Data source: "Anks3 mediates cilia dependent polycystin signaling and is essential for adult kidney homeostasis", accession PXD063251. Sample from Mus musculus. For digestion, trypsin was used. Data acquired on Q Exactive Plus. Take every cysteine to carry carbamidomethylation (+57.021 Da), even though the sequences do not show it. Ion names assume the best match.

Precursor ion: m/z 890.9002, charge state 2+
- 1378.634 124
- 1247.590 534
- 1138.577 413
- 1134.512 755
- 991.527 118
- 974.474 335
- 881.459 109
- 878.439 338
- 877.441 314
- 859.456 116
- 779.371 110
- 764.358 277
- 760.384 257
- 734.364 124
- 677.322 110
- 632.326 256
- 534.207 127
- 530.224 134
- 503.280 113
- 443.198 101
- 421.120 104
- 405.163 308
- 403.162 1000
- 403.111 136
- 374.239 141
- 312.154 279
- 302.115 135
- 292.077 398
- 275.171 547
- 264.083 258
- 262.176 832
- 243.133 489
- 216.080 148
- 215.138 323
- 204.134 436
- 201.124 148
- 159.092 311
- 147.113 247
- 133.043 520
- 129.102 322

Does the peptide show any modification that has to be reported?
Modifications to report: none.

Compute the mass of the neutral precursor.
M = (m/z − 1.00728) × 2 = 1779.786 Da.

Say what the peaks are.
y1 +K 147.113; y2 +G 204.134; y3 +A 275.171; y4 +V 374.239; y5 +E 503.280; y6 +E 632.326; y7 +Q 760.384; y8 +V 859.456; y9 +D 974.474; y10 +C 1134.512; y11 +L 1247.590; y12 +M 1378.634; b2 +IE 243.133; b3 +C 403.162; b4 +M 534.207; y1-H2O 129.102; a2 215.138; int CM-CO 264.083; int CM 292.077; int ECM-H2O 403.111; int CML 405.163; int ECM 421.120; immonium C(cam) 133.043

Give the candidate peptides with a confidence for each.
IECMLCDVQEEVAGK 99%

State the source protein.
Protein mono-ADP-ribosyltransferase PARP9 (Parp9, Q8CAS9), residues 608 to 622.

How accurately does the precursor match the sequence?
Error +1.0 ppm vs. calculated m/z 890.8993.

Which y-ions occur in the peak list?
y1, y2, y3, y4, y5, y6, y7, y8, y9, y10, y11 and y12.

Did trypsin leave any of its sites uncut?
Count: 0.